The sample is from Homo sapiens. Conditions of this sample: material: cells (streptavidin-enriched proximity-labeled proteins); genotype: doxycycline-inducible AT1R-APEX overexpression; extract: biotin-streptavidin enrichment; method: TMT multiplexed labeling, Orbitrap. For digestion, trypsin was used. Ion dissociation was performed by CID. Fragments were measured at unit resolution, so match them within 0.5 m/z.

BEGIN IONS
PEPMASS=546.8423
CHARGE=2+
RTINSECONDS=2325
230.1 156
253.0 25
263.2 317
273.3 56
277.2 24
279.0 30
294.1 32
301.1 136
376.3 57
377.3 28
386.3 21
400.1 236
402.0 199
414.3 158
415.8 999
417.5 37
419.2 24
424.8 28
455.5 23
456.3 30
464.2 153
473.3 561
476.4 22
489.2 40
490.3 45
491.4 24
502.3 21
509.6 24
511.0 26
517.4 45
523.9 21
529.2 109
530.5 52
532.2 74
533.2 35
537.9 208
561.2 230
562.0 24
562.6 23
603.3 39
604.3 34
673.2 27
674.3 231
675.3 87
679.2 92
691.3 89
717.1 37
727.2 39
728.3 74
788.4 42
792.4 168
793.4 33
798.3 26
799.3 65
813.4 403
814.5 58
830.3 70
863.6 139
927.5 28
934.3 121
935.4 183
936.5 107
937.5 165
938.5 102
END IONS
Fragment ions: 263.2 is y2, 419.2 is y3, 532.2 is y4, 679.2 is y5, 792.4 is y6, 301.1 is b1, 414.3 is b2, 561.2 is b3, 674.3 is b4, 830.3 is b5, 415.8 is b5^2, 927.5 is b6, 464.2 is b6^2, 402.0 is y3-17, 813.4 is b5-17, 537.9 is precursor-18^2, 675.3 is b4+i, 793.4 is y6+i, 814.5 is b5-17+i
Match: [+229.1629]-ALFIRPF
Posterior probability: 0.99
Other contenders: none
Modified residues: a TMT 6/10/11-plex tag on the N-terminus | Formula: C52[13C]4H86N11[15N]O10 | Calculated mass: 1091.6694 Da | Precursor error: +0.6 ppm | Matched intensity: 54% | Cleavages seen: 6 of 6 | Protein's organism: Homo sapiens | Measured neutral mass: 1091.670 Da